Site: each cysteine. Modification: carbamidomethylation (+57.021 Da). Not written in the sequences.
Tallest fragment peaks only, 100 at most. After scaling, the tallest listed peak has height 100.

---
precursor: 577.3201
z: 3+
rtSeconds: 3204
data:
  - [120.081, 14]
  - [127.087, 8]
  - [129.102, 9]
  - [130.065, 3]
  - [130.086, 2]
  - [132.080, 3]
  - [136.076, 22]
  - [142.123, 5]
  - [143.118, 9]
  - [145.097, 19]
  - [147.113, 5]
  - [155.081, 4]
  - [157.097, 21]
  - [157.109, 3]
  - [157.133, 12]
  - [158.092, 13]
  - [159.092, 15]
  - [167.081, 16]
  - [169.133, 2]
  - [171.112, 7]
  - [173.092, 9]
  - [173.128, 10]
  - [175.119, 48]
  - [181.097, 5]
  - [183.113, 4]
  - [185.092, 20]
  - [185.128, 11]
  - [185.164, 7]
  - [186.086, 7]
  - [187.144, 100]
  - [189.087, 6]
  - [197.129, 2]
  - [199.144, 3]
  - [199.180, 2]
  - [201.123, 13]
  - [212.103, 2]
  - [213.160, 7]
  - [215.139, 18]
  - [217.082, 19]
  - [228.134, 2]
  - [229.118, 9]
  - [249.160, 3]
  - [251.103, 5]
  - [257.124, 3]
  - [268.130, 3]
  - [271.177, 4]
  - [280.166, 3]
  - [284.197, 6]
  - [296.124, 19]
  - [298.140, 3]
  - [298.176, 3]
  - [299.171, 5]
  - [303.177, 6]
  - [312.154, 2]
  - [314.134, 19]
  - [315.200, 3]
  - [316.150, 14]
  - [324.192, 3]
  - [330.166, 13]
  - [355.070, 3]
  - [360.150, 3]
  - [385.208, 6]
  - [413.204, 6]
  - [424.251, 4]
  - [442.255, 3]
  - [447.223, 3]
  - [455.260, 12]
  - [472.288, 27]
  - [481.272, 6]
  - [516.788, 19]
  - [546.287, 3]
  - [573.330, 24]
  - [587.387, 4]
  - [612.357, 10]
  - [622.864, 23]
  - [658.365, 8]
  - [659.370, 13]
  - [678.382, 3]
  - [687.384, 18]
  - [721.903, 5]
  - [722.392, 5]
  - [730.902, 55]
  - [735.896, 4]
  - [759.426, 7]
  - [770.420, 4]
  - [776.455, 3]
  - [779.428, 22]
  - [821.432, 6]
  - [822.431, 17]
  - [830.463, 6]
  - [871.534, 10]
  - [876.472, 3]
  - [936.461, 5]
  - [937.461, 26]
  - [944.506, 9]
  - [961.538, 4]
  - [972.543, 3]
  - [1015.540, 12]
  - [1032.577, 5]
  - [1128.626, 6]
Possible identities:
1. ATPSEVLANAFGLRQR: 90%
Modifications: none; Precursor error: +6.6 ppm; Intensity explained: 47%; Cleavages seen: 12 of 15; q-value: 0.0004; Precursor neutral mass: 1728.938 Da
Ions assigned: 120.081 is imm. F; 145.097 is a2+; 155.081 is b2-H2O+; 157.109 is y1-H2O+; 158.092 is y1-NH3+; 173.092 is b2+; 175.119 is y1+; 257.124 is int(ANA); 284.197 is int(VLA); 296.124 is int(PSE-H2O); 298.140 is int(SEV-H2O); 299.171 is int(LAN); 303.177 is y2+; 314.134 is int(PSE); 315.200 is y5++; 316.150 is int(SEV); 413.204 is int(PSEV); 424.251 is y7++; 442.255 is y3-NH3+; 481.272 is y8++; 516.788 is y9++; 573.330 is y10++; 612.357 is y5-NH3+; 622.864 is y11++; 678.382 is y12-H2O++; 687.384 is y12++; 721.903 is y13-H2O++; 722.392 is y13-NH3++; 730.902 is y13++; 759.426 is y6-NH3+; 770.420 is y14-H2O++; 776.455 is y6+; 779.428 is y14++; 821.432 is y15-NH3++; 830.463 is y7-NH3+; 937.461 is b10-NH3+; 944.506 is y8-NH3+; 961.538 is y8+; 1015.540 is y9-NH3+; 1032.577 is y9+; 1128.626 is y10-NH3+

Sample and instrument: The proteins had been digested by trypsin. Frag. method: HCD.